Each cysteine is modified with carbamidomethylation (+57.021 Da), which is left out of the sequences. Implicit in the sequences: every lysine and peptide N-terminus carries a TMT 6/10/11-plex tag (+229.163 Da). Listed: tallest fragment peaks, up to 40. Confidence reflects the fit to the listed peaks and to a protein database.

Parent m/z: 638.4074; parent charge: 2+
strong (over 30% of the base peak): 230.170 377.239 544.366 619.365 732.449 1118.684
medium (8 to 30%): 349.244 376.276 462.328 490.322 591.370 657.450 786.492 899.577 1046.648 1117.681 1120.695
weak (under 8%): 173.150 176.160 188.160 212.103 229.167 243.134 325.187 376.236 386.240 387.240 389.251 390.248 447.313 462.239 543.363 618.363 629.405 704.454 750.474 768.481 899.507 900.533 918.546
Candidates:
- FIELPAK [0.99]
Theoretical neutral mass: 1274.8004 Da
Precursor error: -0.1 ppm
Share of listed intensity explained: 78%
Backbone bonds with an ion: 6 of 6
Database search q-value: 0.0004
Measured neutral mass: 1274.800 Da
Explained peaks:
376.276,y1
447.313,y2
544.366,y3
657.450,y4
786.492,y5
899.577,y6
377.239,b1
490.322,b2
619.365,b3
732.449,b4
900.533,b6
768.481,y5-H2O
349.244,a1
462.328,a2
591.370,a3
704.454,a4
629.405,precursor-H2O^2
243.134,internal IE
230.170,tag ion

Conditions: Biological source: Synechococcus elongatus PCC 7942 = FACHB-805. Experimental condition: strain: PCC 7942; time: dusk; extract: soluble supernatant fraction. The enzyme used for digestion was trypsin. Note that the data were acquired on Orbitrap Fusion Lumos with HCD fragmentation.